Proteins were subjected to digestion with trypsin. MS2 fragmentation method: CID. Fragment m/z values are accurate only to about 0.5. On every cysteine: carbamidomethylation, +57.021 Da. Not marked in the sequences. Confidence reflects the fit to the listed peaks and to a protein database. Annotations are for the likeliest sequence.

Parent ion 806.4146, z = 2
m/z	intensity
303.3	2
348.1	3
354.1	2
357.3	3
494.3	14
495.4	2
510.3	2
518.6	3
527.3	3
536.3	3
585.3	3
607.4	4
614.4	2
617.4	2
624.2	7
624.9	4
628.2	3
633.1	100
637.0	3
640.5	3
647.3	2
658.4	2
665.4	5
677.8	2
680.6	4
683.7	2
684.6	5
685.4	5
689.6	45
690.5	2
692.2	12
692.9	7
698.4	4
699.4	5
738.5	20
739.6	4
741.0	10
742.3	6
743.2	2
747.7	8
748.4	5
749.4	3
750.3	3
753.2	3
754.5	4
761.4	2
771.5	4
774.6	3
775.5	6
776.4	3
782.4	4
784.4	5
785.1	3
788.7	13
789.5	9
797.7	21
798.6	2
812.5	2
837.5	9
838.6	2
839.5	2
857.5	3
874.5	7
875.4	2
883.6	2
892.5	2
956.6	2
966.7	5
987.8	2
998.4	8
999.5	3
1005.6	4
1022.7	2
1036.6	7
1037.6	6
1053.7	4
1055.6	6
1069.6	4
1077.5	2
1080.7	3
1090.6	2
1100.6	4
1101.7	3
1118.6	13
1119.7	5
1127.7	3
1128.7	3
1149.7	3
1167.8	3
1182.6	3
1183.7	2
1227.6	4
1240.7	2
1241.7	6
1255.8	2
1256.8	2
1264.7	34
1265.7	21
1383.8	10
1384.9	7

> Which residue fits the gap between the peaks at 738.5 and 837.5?
Gap of 99.0 observed, consistent with residue mass 99.1 for valine (V).

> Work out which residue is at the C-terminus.
Residue: leucine or isoleucine (L/I).

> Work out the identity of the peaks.
357.3	y3 +QPL
494.3	y4 +H
607.4	y5 +I
738.5	y6 +M
837.5	y7 +V
1264.7	y11
633.1	y11^2+
689.6	y12^2+ +L
775.5	b7
874.5	b8 +V
1005.6	b9 +M
1118.6	b10 +I
1255.8	b11 +H
1383.8	b12 +Q
741.0	b13^2+ +P
1036.6	y9-NH3
1149.7	y10-H2O
857.5	b8-NH3
1100.6	b10-H2O
1090.6	a10
797.7	precursor-H2O^2+
495.4	y4 13C
739.6	y6 13C
776.4	b7 13C
838.6	y7 13C
875.4	b8 13C
1037.6	y9-NH3 13C
1119.7	b10 13C
1256.8	b11 13C
1265.7	y11 13C
1384.9	b12 13C

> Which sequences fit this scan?
YALPNSEVMIHQPL
Match confidence: 99%

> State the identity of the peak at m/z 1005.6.
The m/z 1005.6 peak is b9, meaning the first 9 residues (YALPNSEVM), charge 1+.

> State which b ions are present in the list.
b7, b8, b9, b10, b11, b12 and b13.

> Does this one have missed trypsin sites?
No.

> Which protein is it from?
ATP-dependent Clp protease proteolytic subunit (clpP, P80244), residues 113 to 126.